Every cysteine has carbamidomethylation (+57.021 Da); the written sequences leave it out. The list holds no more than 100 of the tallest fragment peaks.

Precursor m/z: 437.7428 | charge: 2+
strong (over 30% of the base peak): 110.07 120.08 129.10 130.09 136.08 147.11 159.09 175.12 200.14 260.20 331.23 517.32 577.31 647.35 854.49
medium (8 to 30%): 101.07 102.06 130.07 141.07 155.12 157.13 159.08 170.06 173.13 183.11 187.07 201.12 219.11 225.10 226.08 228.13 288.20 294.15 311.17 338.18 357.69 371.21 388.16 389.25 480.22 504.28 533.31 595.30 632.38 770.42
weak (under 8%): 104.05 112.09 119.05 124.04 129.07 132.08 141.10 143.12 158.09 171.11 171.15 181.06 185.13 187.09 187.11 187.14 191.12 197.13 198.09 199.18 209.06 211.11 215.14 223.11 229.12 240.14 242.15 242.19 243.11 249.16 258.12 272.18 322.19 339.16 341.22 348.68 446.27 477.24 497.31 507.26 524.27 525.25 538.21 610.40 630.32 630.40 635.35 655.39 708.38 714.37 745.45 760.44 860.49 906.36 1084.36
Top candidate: NLNSWLK
Confidence: 0.99
Mods: none; Formula: C40H63N11O11; Theoretical neutral mass: 873.4709 Da; Precursor error: +0.2 ppm; Explained intensity: 30%; Bonds covered: 6 of 6; Protein match: Nucleoporin, putative (Tb11.03.0140, Q387F2); Location: 1188-1194
Explained peaks: 147.11 (y1); 260.20 (y2); 446.27 (y3); 533.31 (y4); 647.35 (y5); 760.44 (y6); 228.13 (b2); 129.10 (y1-18); 130.09 (y1-17); 242.19 (y2-18); 630.32 (y5-17); 211.11 (b2-17); 200.14 (a2); 388.16 (internal-NSW); 159.09 (imm(W))

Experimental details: Sample source (organism): Trypanosoma brucei. Conditions of this sample: material: cells; time: bloodstream form. The protein sample was treated with trypsin for digestion. Source instrument: Q Exactive. These are deconvoluted peaks, so an ion of higher charge, the precursor included, can appear at its 1+ m/z.